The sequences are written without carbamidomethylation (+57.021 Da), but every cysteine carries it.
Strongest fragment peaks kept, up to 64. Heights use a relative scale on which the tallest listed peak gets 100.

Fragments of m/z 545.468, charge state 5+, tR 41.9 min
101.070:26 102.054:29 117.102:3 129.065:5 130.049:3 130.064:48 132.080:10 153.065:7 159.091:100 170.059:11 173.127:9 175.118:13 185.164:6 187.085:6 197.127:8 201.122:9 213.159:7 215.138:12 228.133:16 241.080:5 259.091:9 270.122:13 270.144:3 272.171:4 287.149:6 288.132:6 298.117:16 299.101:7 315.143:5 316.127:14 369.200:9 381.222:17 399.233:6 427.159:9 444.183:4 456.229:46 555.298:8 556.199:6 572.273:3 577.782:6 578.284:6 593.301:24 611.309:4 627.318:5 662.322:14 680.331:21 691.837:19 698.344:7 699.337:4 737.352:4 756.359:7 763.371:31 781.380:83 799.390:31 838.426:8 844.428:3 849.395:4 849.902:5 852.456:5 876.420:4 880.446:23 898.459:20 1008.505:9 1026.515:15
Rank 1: EIRPN[Deamidated]STVQWEEVCRPWVSGHR 0.99
PTMs: deamidation on N5
Calculated mass: 2722.3034 Da
Bond coverage: 15 of 21
Protein's organism: Homo sapiens
Neutral mass: 2722.304 Da
Residues the ladder does not order: E1-R3, P4-N5, C14-R15, P16-W17, G20-H21
Matched peaks:
| m/z | ion |
|---|---|
| 101.070 | Q immonium |
| 102.054 | a1 |
| 159.091 | W immonium |
| 173.127 | int TV-CO |
| 175.118 | y1 |
| 201.122 | int TV |
| 215.138 | a2 |
| 228.133 | int VQ |
| 241.080 | int EE-H2O |
| 259.091 | int EE |
| 287.149 | int QW-CO |
| 288.132 | int WE-CO |
| 298.117 | int WE-H2O |
| 315.143 | int QW |
| 316.127 | int WE |
| 369.200 | y3 |
| 381.222 | b3-H2O |
| 399.233 | b3 |
| 444.183 | int QWE |
| 456.229 | y4 |
| 555.298 | y5 |
| 577.782 | y9++ |
| 578.284 | y9++ 13C |
| 593.301 | b5-H2O |
| 611.309 | b5 |
| 627.318 | y10++ |
| 662.322 | b11-H2O++ |
| 680.331 | b6-H2O |
| 691.837 | y11++ |
| 698.344 | b6 |
| 756.359 | y12++ |
| 781.380 | b7-H2O |
| 799.390 | b7 |
| 838.426 | y7 |
| 849.395 | y13++ |
| 849.902 | y13++ 13C |
| 880.446 | b8-H2O |
| 898.459 | b8 |
| 1008.505 | b9-H2O |
| 1026.515 | b9 |

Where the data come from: Species: Homo sapiens. The sample: clinical group: histologically normal; time: adult; material: platelets; extract: basic reversed-phase peptide fractionation; method: basic reversed-phase fractionation, LTQ Orbitrap Velos; fraction: 13. Peptides were produced with trypsin as the protease. Fragmentation = HCD.